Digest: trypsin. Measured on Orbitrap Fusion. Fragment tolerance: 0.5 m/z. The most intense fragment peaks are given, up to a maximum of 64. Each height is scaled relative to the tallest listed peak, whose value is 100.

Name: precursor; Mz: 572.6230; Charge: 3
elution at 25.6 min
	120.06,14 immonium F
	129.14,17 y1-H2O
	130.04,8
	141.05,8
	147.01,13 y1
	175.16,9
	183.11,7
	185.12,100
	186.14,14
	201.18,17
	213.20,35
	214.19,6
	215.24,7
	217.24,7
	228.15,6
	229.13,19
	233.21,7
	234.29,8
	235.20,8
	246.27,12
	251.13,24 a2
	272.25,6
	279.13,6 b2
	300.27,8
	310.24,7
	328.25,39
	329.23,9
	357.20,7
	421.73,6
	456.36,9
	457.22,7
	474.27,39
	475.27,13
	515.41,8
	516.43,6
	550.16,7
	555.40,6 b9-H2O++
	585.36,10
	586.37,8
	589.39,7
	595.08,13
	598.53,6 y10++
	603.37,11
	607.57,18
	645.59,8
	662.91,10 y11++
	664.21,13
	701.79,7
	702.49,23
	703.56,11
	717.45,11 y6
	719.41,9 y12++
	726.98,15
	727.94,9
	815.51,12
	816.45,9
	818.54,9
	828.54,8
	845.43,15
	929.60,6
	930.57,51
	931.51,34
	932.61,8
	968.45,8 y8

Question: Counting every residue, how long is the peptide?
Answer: The peptide has 14 residues.

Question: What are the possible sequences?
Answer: MFIENINHQNINTK
Reliability: firm

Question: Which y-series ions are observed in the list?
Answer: y1, y6, y8, y10, y11 and y12.

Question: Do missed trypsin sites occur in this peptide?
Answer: None present.

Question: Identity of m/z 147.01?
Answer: The peak at m/z 147.01 comes from y1, that is, the last residue (K), charge 1+.

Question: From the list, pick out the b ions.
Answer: b2.